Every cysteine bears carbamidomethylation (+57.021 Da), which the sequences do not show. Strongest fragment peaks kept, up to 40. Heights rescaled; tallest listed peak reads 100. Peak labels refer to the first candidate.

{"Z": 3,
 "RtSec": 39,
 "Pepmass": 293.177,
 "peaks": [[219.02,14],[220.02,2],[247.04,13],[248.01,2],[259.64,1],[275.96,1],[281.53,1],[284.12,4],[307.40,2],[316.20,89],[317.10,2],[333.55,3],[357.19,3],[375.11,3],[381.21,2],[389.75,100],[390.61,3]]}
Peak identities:
y6++: 389.75
y5++: 316.20
a2+: 219.02
b2+: 247.04
b6-H2O++: 357.19
Possible peptides: {"VFLKNEK": "secure, 99%"}
Monoisotopic mass: 876.5069 Da | Matched intensity: 90% | Source protein: Inorganic pyrophosphatase (Ppa1, Q9D819) | Protein positions: 19-25 | Taxon: Mus musculus | Precursor neutral mass: 876.509 Da | Stretches of unproven order: L3-K7

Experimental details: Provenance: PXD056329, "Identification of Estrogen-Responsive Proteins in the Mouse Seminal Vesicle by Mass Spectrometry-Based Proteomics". Sampled organism(s): Mus musculus. Sample details: strain: CD-1; material: seminal vesicle; health: orchidectomized; treatment: vehicle (corn oil); time: 5 days daily injection, 24 h after last dose. The digesting enzyme was trypsin. Tandem mass spectra were obtained on LTQ Orbitrap Velos. MS2 resolution: low (0.5 m/z tolerance).